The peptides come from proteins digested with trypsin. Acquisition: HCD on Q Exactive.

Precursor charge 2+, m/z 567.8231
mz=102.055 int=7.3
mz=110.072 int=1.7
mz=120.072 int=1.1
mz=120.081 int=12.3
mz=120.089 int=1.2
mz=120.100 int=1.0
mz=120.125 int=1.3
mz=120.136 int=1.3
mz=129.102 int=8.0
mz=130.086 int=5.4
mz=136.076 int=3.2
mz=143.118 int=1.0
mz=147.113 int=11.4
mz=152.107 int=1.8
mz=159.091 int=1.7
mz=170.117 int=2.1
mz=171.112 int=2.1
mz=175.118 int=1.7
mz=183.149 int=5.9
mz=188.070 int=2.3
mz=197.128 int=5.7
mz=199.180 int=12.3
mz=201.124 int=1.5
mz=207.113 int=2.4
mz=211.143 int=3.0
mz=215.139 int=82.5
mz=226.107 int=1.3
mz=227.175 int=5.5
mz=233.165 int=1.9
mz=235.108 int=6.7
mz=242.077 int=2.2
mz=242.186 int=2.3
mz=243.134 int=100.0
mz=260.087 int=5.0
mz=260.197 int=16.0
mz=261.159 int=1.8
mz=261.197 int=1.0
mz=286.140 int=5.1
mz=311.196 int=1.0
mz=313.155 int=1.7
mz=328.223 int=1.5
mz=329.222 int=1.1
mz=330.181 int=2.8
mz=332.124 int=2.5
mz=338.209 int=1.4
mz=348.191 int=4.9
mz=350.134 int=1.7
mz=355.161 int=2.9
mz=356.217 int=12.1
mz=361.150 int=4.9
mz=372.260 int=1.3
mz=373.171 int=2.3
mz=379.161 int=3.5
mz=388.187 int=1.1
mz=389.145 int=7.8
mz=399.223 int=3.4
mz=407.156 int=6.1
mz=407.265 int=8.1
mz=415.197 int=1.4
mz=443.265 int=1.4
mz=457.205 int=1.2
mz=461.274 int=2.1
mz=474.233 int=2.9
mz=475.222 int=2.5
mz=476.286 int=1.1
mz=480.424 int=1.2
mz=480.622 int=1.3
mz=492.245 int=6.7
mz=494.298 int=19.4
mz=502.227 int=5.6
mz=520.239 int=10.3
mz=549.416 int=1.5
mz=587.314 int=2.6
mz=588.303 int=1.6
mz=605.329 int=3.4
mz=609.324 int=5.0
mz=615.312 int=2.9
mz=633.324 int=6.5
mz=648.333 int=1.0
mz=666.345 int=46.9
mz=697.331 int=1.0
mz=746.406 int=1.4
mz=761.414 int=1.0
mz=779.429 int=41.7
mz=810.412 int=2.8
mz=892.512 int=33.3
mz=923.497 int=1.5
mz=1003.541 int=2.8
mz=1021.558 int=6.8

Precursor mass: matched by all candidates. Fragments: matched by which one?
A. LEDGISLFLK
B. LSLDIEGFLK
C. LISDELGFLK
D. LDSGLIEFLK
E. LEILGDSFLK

E

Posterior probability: 0.99
Assigned peaks: 102.055 [immonium E], 120.081 [immonium F], 129.102 [y1-H2O], 130.086 [y1-NH3], 143.118 [int. LG-CO], 147.113 [y1], 171.112 [int. LG], 199.180 [int. IL-CO], 207.113 [int. SF-CO], 215.139 [a2], 227.175 [int. IL], 233.165 [int. FL-CO], 235.108 [int. SF], 242.077 [int. GDS-H2O], 242.186 [y2-H2O], 243.134 [b2], 260.087 [int. GDS], 260.197 [y2], 261.159 [int. FL], 286.140 [int. LGD], 328.223 [a3], 330.181 [int. SFL-H2O], 332.124 [int. DSF-H2O], 338.209 [b3-H2O], 348.191 [int. SFL], 350.134 [int. DSF], 356.217 [b3], 373.171 [int. LGDS], 399.223 [int. ILGD], 407.156 [int. GDSF], 407.265 [y3], 476.286 [y4-H2O], 494.298 [y4], 609.324 [y5], 648.333 [y6-H2O], 666.345 [y6], 761.414 [y7-H2O], 779.429 [y7], 892.512 [y8], 1003.541 [y9-H2O], 1021.558 [y9]